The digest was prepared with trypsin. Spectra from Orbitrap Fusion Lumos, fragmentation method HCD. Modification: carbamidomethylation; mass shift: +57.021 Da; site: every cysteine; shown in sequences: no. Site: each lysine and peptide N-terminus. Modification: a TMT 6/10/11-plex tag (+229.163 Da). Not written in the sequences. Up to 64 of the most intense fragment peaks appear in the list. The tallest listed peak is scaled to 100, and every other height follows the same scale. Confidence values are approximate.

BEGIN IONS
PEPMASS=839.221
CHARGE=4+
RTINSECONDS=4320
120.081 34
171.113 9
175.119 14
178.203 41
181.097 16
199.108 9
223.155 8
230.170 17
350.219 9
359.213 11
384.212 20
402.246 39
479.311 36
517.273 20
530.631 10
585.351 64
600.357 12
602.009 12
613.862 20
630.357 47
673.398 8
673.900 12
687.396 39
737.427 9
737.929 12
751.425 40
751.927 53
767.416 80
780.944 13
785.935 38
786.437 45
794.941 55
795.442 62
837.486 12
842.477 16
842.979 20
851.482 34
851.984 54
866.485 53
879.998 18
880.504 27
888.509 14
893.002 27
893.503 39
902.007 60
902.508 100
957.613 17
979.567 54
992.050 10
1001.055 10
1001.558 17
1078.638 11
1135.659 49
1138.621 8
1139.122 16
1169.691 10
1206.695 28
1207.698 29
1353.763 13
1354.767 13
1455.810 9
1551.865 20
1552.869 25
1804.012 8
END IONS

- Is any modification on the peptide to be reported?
  Nope.

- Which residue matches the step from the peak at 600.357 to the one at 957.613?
  Spacing 357.256 -> lysine (K) with a TMT 6/10/11-plex tag, residue mass 357.258.

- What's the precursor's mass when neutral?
  3352.855 Da, the result of (m/z minus 1.00728) times 4.

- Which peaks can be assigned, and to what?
  120.081: imm F, 171.113: internal TP-CO, 175.119: y1+, 181.097: internal TP-H2O, 199.108: internal TP, 230.170: cleaved tag, 350.219: internal LVH, 359.213: b1+, 384.212: y6++, 402.246: y3+, 479.311: b4++, 517.273: y4+, 585.351: b6++, 600.357: b3+, 613.862: b7++, 630.357: y5+, 687.396: b8++, 751.425: b9++, 751.927: b9++ isotope, 767.416: y6+, 785.935: b10-H2O++, 786.437: b10-H2O++ isotope, 794.941: b10++, 795.442: b10++ isotope, 842.477: b11-H2O++, 842.979: b11-H2O++ isotope, 851.482: b11++, 851.984: b11++ isotope, 866.485: y7+, 893.002: b12-H2O++, 893.503: b12-H2O++ isotope, 902.007: b12++, 902.508: b12++ isotope, 957.613: b4+, 979.567: y8+, 992.050: b14-H2O++, 1001.055: b14++, 1001.558: b14++ isotope, 1078.638: y9+, 1135.659: y10+, 1138.621: b17++, 1139.122: b17++ isotope, 1169.691: b6+, 1206.695: y11+, 1207.698: y11+ isotope, 1353.763: y12+, 1354.767: y12+ isotope, 1551.865: y14+, 1552.869: y14+ isotope

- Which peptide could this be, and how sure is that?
  #1 ELQKPDGFQSLTPTFAGVLVHIDNLR - 99%

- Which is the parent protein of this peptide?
  GDH/6PGL endoplasmic bifunctional protein (H6pd, Q8CFX1), residues 320 to 345.

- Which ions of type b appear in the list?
  b1, b3, b4, b6, b7, b8, b9, b10, b11, b12, b14 and b17.